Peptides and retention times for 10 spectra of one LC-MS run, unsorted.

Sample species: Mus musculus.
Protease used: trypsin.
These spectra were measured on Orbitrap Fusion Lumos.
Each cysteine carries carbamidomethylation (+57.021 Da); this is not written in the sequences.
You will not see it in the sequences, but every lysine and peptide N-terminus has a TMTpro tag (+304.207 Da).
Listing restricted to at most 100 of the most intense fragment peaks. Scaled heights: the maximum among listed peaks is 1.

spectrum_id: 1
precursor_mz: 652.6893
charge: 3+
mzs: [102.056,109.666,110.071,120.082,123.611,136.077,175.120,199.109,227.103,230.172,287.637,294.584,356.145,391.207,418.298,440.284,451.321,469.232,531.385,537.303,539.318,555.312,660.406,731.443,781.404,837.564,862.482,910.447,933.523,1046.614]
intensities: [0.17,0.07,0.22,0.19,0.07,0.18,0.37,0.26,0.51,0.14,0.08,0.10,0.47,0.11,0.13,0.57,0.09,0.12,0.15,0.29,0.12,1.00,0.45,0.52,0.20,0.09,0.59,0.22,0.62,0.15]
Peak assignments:
555.312,b2
933.523,y9
862.482,y8
440.284,a1
731.443,y7
227.103,int. PE
356.145,int. PEE
660.406,y6
175.120,y1
537.303,b2-H2O
199.109,int. PE-CO
910.447,b5
781.404,b4
136.077,Y immonium
102.056,E immonium
1046.614,y10
469.232,int. PEEI
Best candidate: YSPEEIAMATVTALR
Chance of being right: 0.99
RT: 52.1 min

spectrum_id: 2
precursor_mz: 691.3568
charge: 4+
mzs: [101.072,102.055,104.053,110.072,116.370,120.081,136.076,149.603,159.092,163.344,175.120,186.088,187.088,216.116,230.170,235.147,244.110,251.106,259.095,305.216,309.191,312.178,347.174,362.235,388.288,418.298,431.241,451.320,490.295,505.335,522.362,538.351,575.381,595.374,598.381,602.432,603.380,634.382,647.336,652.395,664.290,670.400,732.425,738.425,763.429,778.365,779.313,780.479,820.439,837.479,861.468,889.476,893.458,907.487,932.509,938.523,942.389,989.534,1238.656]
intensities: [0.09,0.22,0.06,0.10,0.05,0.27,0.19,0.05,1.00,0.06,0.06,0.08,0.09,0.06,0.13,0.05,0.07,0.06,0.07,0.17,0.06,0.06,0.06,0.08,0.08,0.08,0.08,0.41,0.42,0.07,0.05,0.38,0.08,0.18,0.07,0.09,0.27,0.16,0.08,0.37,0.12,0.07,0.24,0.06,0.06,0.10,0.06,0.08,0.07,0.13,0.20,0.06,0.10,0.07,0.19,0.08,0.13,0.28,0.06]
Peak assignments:
159.092,W immonium
490.295,b2
451.320,y1
538.351,y2
652.395,y4
989.534,b7
603.380,b3
732.425,b4
102.055,E immonium
861.468,b5
136.076,Y immonium
932.509,b6
595.374,y3
305.216,tag ion
634.382,y4-H2O
837.479,y6
101.072,Q immonium
938.523,y7
186.088,int. GQ
575.381,a3
362.235,b1
244.110,int. GW
820.439,y6-NH3
259.095,int. EE
763.429,y5-NH3
1238.656,y10
Best candidate: GQIEEAGWSYVGGWTGQGGSK
Chance of being right: 0.99
RT: 49.4 min

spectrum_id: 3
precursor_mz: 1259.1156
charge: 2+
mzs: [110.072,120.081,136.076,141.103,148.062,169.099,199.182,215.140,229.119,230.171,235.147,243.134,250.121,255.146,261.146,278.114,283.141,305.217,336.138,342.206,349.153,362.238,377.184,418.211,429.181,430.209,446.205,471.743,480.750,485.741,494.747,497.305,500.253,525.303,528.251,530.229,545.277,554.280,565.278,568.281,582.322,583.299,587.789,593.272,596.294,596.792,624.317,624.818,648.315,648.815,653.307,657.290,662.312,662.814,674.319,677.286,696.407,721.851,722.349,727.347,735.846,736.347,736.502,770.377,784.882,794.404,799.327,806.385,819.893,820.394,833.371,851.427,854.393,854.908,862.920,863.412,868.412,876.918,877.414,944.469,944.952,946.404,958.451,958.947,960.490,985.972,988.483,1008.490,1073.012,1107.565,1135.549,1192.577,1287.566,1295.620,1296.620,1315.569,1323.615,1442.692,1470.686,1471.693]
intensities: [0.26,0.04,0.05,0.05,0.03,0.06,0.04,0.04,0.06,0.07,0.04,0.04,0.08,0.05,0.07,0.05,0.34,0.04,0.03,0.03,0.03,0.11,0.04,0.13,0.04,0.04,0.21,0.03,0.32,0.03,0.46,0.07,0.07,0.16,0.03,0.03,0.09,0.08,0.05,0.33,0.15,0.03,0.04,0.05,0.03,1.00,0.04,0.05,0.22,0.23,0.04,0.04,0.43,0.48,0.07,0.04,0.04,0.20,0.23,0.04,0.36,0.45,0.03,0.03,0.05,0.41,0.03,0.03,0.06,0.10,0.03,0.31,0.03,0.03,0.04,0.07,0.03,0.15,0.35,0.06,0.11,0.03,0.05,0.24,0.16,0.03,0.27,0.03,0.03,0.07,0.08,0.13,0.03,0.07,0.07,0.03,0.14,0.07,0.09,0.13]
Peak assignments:
662.814,b10^2+i
736.347,b11^2+i
662.312,b10^2
794.404,b5
735.846,b11^2
283.141,int. PAN
851.427,b6
988.483,b7
110.072,H immonium
446.205,int. PANY
960.490,a7
525.303,b2
876.918,b14^2
582.322,b3
1323.615,b10
1192.577,b9
1471.693,b11+i
362.238,b1
820.394,b13^2+i
1470.686,b11
545.277,int. PANYV
1135.549,b8
1296.620,a10+i
497.305,a2
1442.692,a11
674.319,int. PANYVE
261.146,y2
1107.565,a8
1295.620,a10
819.893,b13^2
958.451,b15^2
136.076,Y immonium
305.217,tag ion
430.209,int. FPAN
120.081,F immonium
243.134,y2-H2O
653.307,b10-H2O^2
377.184,int. NYV
349.153,int. ANY
336.138,int. FGM
342.206,int. VEL
148.062,y1
Best candidate: GYGPDGHFGMFPANYVELIE
Chance of being right: 0.99
RT: 58.1 min

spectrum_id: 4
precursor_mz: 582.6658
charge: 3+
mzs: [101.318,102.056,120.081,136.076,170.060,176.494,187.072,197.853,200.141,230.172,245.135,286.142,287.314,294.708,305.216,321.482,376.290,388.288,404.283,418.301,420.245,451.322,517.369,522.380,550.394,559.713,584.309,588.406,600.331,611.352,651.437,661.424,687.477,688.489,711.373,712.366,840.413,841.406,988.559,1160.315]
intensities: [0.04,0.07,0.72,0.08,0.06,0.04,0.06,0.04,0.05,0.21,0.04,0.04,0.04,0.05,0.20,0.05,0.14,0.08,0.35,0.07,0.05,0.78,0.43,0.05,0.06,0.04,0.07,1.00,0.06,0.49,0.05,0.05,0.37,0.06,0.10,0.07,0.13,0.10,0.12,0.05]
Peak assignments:
588.406,b3
451.322,y1
120.081,F immonium
611.352,y2
517.369,b2
687.477,b4
404.283,b1
305.216,tag ion
376.290,a1
988.559,b7
187.072,int. AD
286.142,int. VAD
Best candidate: VIAVADDFCK
Chance of being right: 0.99
RT: 45.1 min

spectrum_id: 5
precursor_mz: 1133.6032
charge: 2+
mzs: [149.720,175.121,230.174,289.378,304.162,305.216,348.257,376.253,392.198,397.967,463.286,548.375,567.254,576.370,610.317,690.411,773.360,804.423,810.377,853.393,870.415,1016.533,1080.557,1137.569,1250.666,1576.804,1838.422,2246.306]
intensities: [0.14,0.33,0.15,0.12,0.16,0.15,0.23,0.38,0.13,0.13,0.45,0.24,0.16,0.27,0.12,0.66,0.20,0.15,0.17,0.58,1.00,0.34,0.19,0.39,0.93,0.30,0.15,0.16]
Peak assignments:
870.415,y7
1250.666,y11
690.411,b4
853.393,y7-NH3
463.286,b2
1137.569,y10
376.253,b1
1016.533,b7
175.121,y1
1576.804,y14
576.370,b3
548.375,a3
348.257,a1
773.360,y6
1080.557,y9
304.162,y2
305.216,tag ion
Best candidate: ASLNPNDLGPLPPGWEER
Chance of being right: 0.99
RT: 46.0 min

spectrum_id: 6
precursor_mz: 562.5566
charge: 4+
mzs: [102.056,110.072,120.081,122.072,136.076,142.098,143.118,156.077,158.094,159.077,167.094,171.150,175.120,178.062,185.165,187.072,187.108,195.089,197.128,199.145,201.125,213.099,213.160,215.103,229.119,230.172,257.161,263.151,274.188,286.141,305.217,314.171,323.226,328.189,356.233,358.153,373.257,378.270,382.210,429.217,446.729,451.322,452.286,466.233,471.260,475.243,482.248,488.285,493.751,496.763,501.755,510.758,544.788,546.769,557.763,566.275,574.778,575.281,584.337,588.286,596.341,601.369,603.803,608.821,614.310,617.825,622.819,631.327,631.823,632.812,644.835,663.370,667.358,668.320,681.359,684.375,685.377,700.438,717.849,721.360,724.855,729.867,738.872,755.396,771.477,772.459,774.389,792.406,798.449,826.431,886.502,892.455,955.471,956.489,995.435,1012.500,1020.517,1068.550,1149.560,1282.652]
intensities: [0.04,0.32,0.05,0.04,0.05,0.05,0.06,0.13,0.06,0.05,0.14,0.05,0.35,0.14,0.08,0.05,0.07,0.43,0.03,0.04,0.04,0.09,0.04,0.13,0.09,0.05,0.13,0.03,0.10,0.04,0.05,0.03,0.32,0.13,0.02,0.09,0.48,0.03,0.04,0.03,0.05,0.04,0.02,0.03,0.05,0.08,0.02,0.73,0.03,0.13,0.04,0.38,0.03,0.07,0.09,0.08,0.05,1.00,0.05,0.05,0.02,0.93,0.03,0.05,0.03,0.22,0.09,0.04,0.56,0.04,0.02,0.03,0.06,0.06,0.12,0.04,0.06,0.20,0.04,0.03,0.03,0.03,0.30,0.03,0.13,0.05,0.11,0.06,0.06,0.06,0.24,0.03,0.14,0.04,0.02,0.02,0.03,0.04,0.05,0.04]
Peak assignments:
575.281,b8^2
601.369,y5
488.285,y4
631.823,b9^2
373.257,y3
510.758,b7^2
175.120,y1
110.072,H immonium
738.872,b11^2
886.502,y8
700.438,y6
771.477,y7
257.161,y2-NH3
215.103,int. VD
328.189,int. LVD
681.359,b10^2
774.389,b12^2
274.188,y2
229.119,int. LD
622.819,b9-H2O^2
475.243,b6^2
566.275,b8-H2O^2
185.165,int. LV-CO
187.108,int. VD-CO
158.094,y1-NH3
159.077,int. EG-CO
187.072,int. EG
136.076,Y immonium
471.260,y4-NH3
305.217,tag ion
446.729,b5^2
1149.560,b8
584.337,y5-NH3
171.150,int. VV-CO
102.056,E immonium
213.160,int. LV
201.125,int. LD-CO
501.755,b7-H2O^2
199.145,int. VV
382.210,b4^2
286.141,int. VDA
729.867,b11-H2O^2
1020.517,b7
314.171,int. AEL
466.233,b6-H2O^2
892.455,b5
356.233,y3-NH3
Best candidate: GHYTEGAELVDAVLDVVR
Chance of being right: 0.99
RT: 51.6 min

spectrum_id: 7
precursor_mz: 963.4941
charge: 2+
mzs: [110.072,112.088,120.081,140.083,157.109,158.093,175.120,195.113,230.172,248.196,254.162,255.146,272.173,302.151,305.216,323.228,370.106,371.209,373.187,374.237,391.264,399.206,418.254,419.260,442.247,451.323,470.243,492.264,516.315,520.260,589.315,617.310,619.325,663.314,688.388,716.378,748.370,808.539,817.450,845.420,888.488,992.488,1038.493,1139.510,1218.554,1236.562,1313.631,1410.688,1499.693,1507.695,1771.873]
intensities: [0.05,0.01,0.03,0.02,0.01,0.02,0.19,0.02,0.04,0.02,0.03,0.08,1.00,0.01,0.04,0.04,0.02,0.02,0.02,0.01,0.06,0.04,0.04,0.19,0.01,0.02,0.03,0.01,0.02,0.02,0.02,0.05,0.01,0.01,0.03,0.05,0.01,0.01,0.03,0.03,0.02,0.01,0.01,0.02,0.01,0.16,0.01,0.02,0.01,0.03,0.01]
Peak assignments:
272.173,y2
175.120,y1
419.260,b1
255.146,y2-NH3
391.264,a1
617.310,int. PPGFAF
305.216,tag ion
399.206,int. PPGF
1507.695,y13
470.243,int. PPGFA
120.081,F immonium
254.162,y2-H2O
817.450,b5
516.315,b2
888.488,b6
195.113,int. PP
1410.688,y12
158.093,y1-NH3
520.260,int. PGFAF
373.187,int. PGFA
302.151,int. PGF
112.088,R-NH3 immonium
663.314,y5
1038.493,y8
157.109,y1-H2O
619.325,int. PGFAFV
1313.631,y11
Best candidate: NPPGFAFVEFEDPR
Chance of being right: 0.99
RT: 51.1 min

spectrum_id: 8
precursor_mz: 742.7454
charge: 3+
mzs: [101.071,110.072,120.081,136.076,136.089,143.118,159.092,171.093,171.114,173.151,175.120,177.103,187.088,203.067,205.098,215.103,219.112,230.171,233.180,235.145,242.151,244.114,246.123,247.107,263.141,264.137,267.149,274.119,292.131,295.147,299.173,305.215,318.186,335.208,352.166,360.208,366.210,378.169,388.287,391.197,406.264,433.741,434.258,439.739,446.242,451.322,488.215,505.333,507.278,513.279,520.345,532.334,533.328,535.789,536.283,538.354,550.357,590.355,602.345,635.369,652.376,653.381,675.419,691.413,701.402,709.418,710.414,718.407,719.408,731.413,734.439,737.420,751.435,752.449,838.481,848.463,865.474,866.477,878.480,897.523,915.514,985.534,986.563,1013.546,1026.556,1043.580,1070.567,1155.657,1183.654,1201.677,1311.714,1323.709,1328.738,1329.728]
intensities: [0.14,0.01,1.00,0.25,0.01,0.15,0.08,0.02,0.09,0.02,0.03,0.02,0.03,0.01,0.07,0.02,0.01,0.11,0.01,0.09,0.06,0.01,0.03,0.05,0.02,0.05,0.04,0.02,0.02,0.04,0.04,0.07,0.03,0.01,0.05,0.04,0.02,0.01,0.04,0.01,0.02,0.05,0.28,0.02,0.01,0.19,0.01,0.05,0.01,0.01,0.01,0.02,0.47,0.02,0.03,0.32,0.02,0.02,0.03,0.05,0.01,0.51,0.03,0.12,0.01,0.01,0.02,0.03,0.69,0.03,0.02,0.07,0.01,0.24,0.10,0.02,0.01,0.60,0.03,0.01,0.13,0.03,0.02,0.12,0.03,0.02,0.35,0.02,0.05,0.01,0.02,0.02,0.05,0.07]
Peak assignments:
120.081,F immonium
719.408,b3
866.477,b4
653.381,y3
533.328,b2
1070.567,b6
538.354,y2
434.258,b1
136.076,Y immonium
752.449,y4
451.322,y1
143.118,int. GL-CO
101.071,Q immonium
915.514,y5
691.413,a3
1013.546,b5
838.481,a4
171.114,int. GL
235.145,int. YV-CO
159.092,W immonium
305.215,tag ion
205.098,int. FG
242.151,int. LQ
264.137,int. QY-CO
352.166,int. FFG
505.333,a2
1183.654,b7
635.369,y3-H2O
295.147,int. FF
267.149,int. FF-CO
299.173,int. GLQ
1026.556,y6-NH3
318.186,y3-H2O^2
1043.580,y6
406.264,a1
292.131,int. QY
1155.657,a7
1311.714,b8
848.463,b4-H2O
177.103,int. FG-CO
215.103,int. VD
263.141,int. YV
734.439,y4-H2O
378.169,int. YVD
391.197,int. QYV
701.402,b3-H2O
446.242,int. FGLQ
520.345,y2-H2O
203.067,int. DS
Best candidate: EVWFFGLQYVDSK
Chance of being right: 0.99
RT: 58.9 min

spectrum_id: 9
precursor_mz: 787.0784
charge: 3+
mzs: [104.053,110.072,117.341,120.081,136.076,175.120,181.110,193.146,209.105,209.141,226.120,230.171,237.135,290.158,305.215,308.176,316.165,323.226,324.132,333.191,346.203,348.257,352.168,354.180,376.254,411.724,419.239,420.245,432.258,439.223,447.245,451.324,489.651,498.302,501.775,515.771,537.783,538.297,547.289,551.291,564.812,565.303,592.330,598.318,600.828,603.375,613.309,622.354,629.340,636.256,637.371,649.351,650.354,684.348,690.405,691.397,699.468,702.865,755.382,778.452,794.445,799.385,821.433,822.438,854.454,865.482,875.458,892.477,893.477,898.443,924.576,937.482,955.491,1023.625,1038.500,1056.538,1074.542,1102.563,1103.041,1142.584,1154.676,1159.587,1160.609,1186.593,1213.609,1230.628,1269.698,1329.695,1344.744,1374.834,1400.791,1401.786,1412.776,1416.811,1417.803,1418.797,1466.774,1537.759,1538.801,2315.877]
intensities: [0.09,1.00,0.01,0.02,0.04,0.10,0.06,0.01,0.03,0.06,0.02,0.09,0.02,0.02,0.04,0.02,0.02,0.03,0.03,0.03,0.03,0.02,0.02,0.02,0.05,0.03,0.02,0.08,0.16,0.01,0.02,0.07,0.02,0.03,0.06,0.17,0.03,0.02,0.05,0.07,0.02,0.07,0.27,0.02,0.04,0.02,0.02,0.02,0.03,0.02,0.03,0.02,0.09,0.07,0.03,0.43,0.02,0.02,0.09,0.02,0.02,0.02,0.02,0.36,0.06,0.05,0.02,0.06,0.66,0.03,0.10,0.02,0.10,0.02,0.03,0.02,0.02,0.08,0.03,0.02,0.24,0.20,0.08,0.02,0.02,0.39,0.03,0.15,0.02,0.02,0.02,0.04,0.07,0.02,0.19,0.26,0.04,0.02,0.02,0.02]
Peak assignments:
110.072,H immonium
893.477,b6
691.397,b4
1230.628,y12
822.438,b5
592.330,b3
1159.587,y11
515.771,b7^2
432.258,y4
1329.695,y13
955.491,y9
175.120,y1
755.382,y7
104.053,M immonium
1102.563,y10
684.348,y6
565.303,b8^2
209.141,int. HV-CO
181.110,int. AH-CO
854.454,y8
547.289,y5
865.482,a6
376.254,b1
305.215,tag ion
1466.774,y14
600.828,b9^2
209.105,int. AH
629.340,b10^2
333.191,y3
324.132,int. AHD
875.458,b6-H2O
702.865,b11^2
237.135,int. HV
308.176,int. AHV
937.482,y9-H2O
120.081,F immonium
794.445,a5
1213.609,y12-NH3
348.257,a1
316.165,y3-NH3
Best candidate: ATDVMAHVAGFTVAHDVSAR
Chance of being right: 0.99
RT: 40.5 min

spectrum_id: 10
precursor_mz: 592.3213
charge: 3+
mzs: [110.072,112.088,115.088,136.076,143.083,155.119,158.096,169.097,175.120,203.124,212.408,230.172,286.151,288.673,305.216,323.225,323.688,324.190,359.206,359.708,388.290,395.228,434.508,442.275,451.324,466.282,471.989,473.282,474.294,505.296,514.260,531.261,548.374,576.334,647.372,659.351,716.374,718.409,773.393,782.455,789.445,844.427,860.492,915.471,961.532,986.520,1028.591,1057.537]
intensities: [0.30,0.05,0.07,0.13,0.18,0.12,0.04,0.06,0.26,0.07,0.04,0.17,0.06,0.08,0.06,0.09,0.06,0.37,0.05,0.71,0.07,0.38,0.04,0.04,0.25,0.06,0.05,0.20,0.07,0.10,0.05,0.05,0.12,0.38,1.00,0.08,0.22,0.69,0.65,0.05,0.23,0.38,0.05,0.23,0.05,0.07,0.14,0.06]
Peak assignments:
647.372,b4
718.409,b5
773.393,y8
576.334,b3
844.427,y9
175.120,y1
915.471,y10
789.445,b6
716.374,y7
473.282,y4
143.083,int. AA
505.296,b2
659.351,y6
986.520,y11
115.088,int. AA-CO
1057.537,y12
305.216,tag ion
286.151,y2-NH3
112.088,R-NH3 immonium
860.492,b7
158.096,y1-NH3
Best candidate: AEAAAAAAAGGGEGLQR
Chance of being right: 0.99
RT: 29.3 min